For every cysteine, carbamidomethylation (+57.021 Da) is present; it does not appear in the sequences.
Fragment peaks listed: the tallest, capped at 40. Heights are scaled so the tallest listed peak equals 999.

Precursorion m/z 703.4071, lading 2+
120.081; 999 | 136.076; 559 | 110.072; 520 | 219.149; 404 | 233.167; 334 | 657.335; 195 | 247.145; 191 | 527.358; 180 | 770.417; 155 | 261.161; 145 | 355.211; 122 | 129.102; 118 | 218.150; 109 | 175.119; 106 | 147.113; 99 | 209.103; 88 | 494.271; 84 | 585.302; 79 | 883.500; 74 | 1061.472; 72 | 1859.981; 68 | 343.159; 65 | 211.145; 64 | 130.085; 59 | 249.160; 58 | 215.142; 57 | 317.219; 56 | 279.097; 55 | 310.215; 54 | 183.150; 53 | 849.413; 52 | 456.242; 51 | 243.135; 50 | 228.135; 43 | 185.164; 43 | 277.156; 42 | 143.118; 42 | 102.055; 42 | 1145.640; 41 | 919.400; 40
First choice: FLYDVQLPIVAK
Estimated probability: 0.90
Modified residues: none; Chemical formula: C69H108N14O17; Calculated mass: 1404.8017 Da; Mass error: -1.5 ppm; Backbone bonds with an ion: 5 of 11
Annotation:
* 147.11 = y1
* 218.15 = y2
* 317.22 = y3
* 527.36 = y5
* 261.16 = b2
* 129.10 = y1-H2O
* 130.09 = y1-NH3
* 233.17 = a2
* 183.15 = int. LP-CO
* 211.15 = int. LP
* 228.14 = int. VQ
* 249.16 = int. LY-CO
* 277.16 = int. LY
* 279.10 = int. YD
* 310.22 = int. PIV
* 120.08 = immonium F
* 136.08 = immonium Y

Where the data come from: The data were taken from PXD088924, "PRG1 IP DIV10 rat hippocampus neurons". In terms of species, the sample is from Rattus norvegicus. Recorded for this sample: material: primary hippocampal neurons, immunoprecipitate; time: 10 days in vitro. The enzyme used for digestion was trypsin. Run on Q Exactive HF-X. Where isotope peaks gave a fragment's charge, it was converted to its singly charged m/z.